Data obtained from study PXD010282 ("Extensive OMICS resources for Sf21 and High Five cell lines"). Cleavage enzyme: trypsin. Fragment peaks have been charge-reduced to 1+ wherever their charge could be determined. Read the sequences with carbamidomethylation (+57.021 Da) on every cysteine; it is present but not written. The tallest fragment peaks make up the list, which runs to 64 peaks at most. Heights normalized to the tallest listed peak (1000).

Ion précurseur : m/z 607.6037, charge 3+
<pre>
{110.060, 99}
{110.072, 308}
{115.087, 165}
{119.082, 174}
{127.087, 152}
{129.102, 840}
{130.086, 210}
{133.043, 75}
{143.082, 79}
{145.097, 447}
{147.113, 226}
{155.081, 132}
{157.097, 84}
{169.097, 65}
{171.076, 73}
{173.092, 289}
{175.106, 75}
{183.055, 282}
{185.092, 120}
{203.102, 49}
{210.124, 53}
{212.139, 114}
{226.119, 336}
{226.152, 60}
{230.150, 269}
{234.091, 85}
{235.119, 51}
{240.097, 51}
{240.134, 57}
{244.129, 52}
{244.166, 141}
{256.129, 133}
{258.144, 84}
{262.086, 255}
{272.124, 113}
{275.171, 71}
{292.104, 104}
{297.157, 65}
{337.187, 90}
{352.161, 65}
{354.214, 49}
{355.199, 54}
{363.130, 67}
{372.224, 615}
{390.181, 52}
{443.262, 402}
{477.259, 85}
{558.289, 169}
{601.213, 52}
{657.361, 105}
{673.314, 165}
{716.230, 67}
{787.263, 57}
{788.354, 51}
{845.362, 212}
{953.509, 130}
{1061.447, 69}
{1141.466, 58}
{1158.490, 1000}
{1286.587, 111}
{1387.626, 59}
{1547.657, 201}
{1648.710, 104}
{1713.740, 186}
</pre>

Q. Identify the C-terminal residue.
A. Lysine, symbol K.

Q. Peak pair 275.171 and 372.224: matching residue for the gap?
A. They sit 97.053 apart, and that matches proline (P) (residue mass 97.053).

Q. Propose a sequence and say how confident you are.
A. ATTCTKPSEGDDDAPQK
Conf.: very high, 99%

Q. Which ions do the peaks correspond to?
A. 147.113 y1, 275.171 y2, 372.224 y3, 443.262 y4, 558.289 y5, 673.314 y6, 845.362 y8, 1061.447 y10, 1158.490 y11, 1286.587 y12, 1387.626 y13, 1547.657 y14, 1648.710 y15, 173.092 b2, 129.102 y1-H2O, 130.086 y1-NH3, 258.144 y2-NH3, 354.214 y3-H2O, 355.199 y3-NH3, 1141.466 y11-NH3, 155.081 b2-H2O, 256.129 b3-H2O, 145.097 a2, 157.097 int(PS-CO), 169.097 int(AP), 175.106 int(TT-CO), 185.092 int(PS), 203.102 int(TT), 212.139 int(TK-H2O), 226.119 int(PQ), 230.150 int(TK), 234.091 int(TC-CO), 262.086 int(TC), 297.157 int(APQ), 363.130 int(TTC), 390.181 int(CTK), 601.213 int(PSEGDD), 133.043 immonium C(cam)